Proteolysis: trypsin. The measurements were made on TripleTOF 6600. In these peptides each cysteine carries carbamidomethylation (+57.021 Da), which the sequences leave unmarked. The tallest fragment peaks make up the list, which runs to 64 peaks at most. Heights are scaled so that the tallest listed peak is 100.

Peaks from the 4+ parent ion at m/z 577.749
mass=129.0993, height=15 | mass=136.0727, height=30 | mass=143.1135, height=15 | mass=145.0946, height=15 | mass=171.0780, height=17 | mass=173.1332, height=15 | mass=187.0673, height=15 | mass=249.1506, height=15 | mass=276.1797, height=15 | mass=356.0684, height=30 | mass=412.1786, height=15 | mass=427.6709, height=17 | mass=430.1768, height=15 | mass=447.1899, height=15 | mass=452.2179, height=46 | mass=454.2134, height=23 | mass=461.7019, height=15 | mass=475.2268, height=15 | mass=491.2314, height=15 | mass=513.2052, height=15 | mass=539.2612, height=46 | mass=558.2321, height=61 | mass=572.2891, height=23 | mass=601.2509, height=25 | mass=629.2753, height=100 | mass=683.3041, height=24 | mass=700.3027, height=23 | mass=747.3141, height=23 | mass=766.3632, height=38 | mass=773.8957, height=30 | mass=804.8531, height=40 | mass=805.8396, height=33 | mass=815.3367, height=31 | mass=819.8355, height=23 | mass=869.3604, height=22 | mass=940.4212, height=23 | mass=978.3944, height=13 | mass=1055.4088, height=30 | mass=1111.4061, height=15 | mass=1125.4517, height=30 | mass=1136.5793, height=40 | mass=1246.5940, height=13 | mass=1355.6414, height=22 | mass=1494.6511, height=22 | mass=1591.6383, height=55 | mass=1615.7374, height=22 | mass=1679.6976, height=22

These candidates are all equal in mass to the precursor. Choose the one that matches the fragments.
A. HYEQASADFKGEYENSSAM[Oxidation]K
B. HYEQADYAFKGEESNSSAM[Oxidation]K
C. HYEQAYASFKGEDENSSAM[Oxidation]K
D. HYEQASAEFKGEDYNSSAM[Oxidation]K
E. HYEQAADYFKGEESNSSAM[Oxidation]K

E - HYEQAADYFKGEESNSSAM[Oxidation]K. The matched b and y ions number 7 for A, 10 for B, 6 for C, 6 for D and 14 for E.

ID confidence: 99%
Fragment matches: b(5) = 629.2753, b(4) = 558.2321, y(14)-NH3 = 1591.6383, y(5) = 539.2612, y(4) = 452.2179, y(14) 2+ = 804.8531, b(7) = 815.3367, y(10) = 1055.4088, b(9) = 1125.4517, b(6)-NH3 = 683.3041, y(13) 2+ = 747.3141, b(6) = 700.3027, b(14)-NH3 2+ = 819.8355, y(8) = 869.3604, y(15)-CH4SO = 1615.7374, y(15) = 1679.6976, y(1)-H2O = 129.0993, int AD = 187.0673, b(3) = 430.1768, b(8) = 978.3944